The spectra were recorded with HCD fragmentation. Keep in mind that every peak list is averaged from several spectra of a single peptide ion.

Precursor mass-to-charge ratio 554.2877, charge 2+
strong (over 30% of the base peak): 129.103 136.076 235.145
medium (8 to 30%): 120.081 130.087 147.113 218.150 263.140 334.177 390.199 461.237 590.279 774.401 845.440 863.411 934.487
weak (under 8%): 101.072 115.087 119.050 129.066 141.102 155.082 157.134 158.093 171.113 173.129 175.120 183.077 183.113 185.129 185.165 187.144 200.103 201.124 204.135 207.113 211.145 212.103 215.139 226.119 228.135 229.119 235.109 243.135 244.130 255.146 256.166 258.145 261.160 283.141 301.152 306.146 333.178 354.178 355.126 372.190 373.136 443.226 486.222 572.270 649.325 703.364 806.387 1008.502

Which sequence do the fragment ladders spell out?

The neutral mass calculated from the precursor m/z 554.2877 and charge 2+ is 1106.561 Da.

y ions, from the C-terminus, starting at water plus a proton (19.018):
y(n) 218.150: +199.132 = perhaps A + K (order unknown)
y(n) 333.178: +115.028 = D
y(n) 390.199: +57.021 = G
y(n) 461.237: +71.038 = A
y(n) 590.279: +129.042 = E
y(n) 703.364: +113.085 = L/I
y(n) 774.401: +71.037 = A
y(n) 845.440: +71.039 = A
y(n) 1008.502: +163.062 = Y
MH+ minus the last y ion: 99.07 = V

b ions in order from the N-terminus, measured from a proton (1.007):
b2 263.140: +262.133 = perhaps V + Y (order unknown)
b3 334.177: +71.037 = A

That gives VYAALEAGD[199.132 Da]; these steps do not settle the rest. Each L may be isoleucine.

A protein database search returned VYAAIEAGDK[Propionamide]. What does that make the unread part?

199.132 = K[Propionamide] (calculated 199.132)
Its calculated mass is 1106.561 Da, and the precursor gives 1106.561.

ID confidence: 0.99
Matched peaks:
101.072	AG-28 internal
129.066	AG internal
136.076	imm. Y
157.134	AI-28 internal
185.129	AI internal
201.124	y1-17
207.113	YA-28 internal
215.139	IE-28 internal
218.150	y1
235.109	YA internal
235.145	a2
243.135	IE internal
256.166	AAI internal
263.140	b2
306.146	YAA internal
333.178	y2
334.177	b3
372.190	y3-18
373.136	EAGD internal
390.199	y3
443.226	y4-18
461.237	y4
572.270	y5-18
590.279	y5
703.364	y6
774.401	y7
845.440	y8
1008.502	y9